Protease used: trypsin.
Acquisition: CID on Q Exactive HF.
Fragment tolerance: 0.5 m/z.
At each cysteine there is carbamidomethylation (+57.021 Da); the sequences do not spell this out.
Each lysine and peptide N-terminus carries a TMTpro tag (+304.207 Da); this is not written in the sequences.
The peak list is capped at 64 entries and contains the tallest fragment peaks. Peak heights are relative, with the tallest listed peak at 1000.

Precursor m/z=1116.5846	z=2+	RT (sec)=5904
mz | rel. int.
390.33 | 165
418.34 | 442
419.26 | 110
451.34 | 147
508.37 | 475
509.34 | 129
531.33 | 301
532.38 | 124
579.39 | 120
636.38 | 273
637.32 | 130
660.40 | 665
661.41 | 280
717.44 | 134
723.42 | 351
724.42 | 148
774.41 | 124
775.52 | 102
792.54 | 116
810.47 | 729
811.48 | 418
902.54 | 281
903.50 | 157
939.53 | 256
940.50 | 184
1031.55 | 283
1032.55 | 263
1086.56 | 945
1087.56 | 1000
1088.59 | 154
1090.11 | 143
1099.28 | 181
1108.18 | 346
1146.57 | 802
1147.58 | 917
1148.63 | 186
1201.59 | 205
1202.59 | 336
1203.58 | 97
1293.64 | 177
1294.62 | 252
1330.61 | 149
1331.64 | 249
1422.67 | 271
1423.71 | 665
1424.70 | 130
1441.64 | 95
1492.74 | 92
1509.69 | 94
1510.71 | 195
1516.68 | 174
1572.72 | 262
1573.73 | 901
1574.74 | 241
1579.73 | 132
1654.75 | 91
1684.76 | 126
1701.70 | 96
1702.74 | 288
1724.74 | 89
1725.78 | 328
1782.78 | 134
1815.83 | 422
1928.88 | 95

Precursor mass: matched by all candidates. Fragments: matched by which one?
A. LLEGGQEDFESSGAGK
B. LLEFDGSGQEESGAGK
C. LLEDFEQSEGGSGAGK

A (LLEGGQEDFESSGAGK).

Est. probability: 0.99
Peaks accounted for:
390.33,a1
418.34,b1
419.26,b1 13C
451.34,y1
508.37,y2
509.34,y2 13C
531.33,b2
532.38,b2 13C
579.39,y3
636.38,y4
637.32,y4 13C
660.40,b3
661.41,b3 13C
717.44,b4
723.42,y5
724.42,y5 13C
774.41,b5
810.47,y6
811.48,y6 13C
902.54,b6
903.50,b6 13C
939.53,y7
940.50,y7 13C
1031.55,b7
1086.56,y8
1146.57,b8
1201.59,y9
1293.64,b9
1330.61,y10
1422.67,b10
1441.64,y11-NH3
1492.74,b11-NH3
1509.69,b11
1572.72,y13
1579.73,b12-NH3
1684.76,y14-NH3
1701.70,y14
1724.74,b14